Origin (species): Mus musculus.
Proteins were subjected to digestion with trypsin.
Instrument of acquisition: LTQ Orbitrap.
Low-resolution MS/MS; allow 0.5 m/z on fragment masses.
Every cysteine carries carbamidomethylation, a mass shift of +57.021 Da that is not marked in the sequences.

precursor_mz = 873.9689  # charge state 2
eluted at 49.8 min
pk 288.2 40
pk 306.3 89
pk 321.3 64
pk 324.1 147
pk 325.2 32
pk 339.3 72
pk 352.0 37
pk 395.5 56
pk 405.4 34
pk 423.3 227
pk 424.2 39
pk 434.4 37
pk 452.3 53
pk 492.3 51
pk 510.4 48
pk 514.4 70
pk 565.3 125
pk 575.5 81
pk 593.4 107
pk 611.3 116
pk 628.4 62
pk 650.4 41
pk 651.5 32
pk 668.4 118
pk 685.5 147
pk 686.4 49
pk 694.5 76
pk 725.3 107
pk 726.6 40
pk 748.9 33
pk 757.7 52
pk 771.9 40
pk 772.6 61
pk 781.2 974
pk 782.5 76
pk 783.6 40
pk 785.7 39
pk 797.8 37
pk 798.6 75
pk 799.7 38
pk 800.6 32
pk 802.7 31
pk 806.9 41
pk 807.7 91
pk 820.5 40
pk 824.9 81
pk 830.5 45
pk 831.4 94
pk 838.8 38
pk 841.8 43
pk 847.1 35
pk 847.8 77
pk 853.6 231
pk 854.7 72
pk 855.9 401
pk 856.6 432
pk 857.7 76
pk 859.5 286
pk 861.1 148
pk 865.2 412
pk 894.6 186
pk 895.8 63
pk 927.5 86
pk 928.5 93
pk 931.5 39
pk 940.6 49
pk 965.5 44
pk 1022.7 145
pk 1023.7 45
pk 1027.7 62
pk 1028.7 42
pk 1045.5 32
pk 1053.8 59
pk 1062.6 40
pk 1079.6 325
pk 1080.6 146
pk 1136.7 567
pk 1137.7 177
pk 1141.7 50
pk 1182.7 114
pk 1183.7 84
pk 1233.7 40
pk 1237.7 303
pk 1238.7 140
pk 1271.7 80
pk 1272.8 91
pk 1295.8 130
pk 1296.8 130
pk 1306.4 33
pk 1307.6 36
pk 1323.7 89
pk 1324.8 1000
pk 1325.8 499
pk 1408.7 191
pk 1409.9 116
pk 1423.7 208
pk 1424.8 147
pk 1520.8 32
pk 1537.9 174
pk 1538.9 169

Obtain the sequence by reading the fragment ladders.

Taking the precursor at m/z 873.9689 with its charge of 2+, we get a neutral mass of 1745.923 Da.

Beginning at water plus a proton (19.018), read the y ions from the C-terminus:
y ion 339.3: +320.3 = tentatively C(+57.02) + C(+57.02)
y ion 452.3: +113.0 = L/I
y ion 565.3: +113.0 = L/I
y ion 694.5: +129.2 = E
y ion 807.7: +113.2 = L/I
y ion 894.6: +86.9 = S
y ion 1022.7: +128.1 = a gap, perhaps K/Q, or A + G
y ion 1079.6: +56.9 = G
y ion 1136.7: +57.1 = G
y ion 1237.7: +101.0 = T
y ion 1324.8: +87.1 = S
y ion 1423.7: +98.9 = V
Last y ion to MH+: 323.2 = a gap, perhaps C(+57.02) + Y, or H + W

b series read N-terminus first; origin at a proton (1.007):
b ion 324.1: +323.1 = a gap, perhaps C(+57.02) + Y, or H + W
b ion 423.3: +99.2 = V
b ion 510.4: +87.1 = S
b ion 611.3: +100.9 = T
b ion 668.4: +57.1 = G
b ion 725.3: +56.9 = G
b ion 853.6: +128.3 = a gap, perhaps K/Q, or A + G
b ion 940.6: +87.0 = S
b ion 1182.7: +242.1 = a gap, perhaps E + L/I, or K/Q + N
b ion 1295.8: +113.1 = L/I
b ion 1408.7: +112.9 = L/I
b ion 1537.9: +129.2 = E
From: last b ion; to: whole peptide (MH+ - H2O); difference: 191.0 = a gap, not read here

Combined: [323.1 Da]VSTGG[128.3 Da]SLELLE[191.0 Da]. These steps give only the mass of each gap. Each L may be isoleucine.

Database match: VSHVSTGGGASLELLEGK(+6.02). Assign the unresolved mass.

323.1 Da is VSH, whose residues add up to 323.159.
128.3 Da is GA, whose residues add up to 128.059.
191.0 Da is GK(+6.02), whose residues add up to 191.137.
Total: 1745.926 Da calculated, 1745.923 Da from the precursor.

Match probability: 99%
Assignments: 339.3 = y3; 452.3 = y4; 565.3 = y5; 694.5 = y6; 807.7 = y7; 894.6 = y8; 1022.7 = y10; 1079.6 = y11; 1136.7 = y12; 1237.7 = y13; 1324.8 = y14; 1423.7 = y15; 781.2 = y16^2; 324.1 = b3; 423.3 = b4; 510.4 = b5; 611.3 = b6; 668.4 = b7; 725.3 = b8; 853.6 = b10; 940.6 = b11; 1182.7 = b13; 1295.8 = b14; 1408.7 = b15; 1537.9 = b16; 321.3 = y3-H2O; 434.4 = y4-H2O; 1062.6 = y11-NH3; 306.3 = b3-H2O; 405.4 = b4-H2O; 492.3 = b5-H2O; 593.4 = b6-H2O; 650.4 = b7-H2O; 865.2 = prec-H2O^2; 424.2 = b4 iso1; 854.7 = b10 iso1; 895.8 = y8 iso1; 1023.7 = y10 iso1; 1080.6 = y11 iso1; 1137.7 = y12 iso1; 1183.7 = b13 iso1; 1238.7 = y13 iso1; 1296.8 = b14 iso1; 1325.8 = y14 iso1; 1424.8 = y15 iso1; 1538.9 = b16 iso1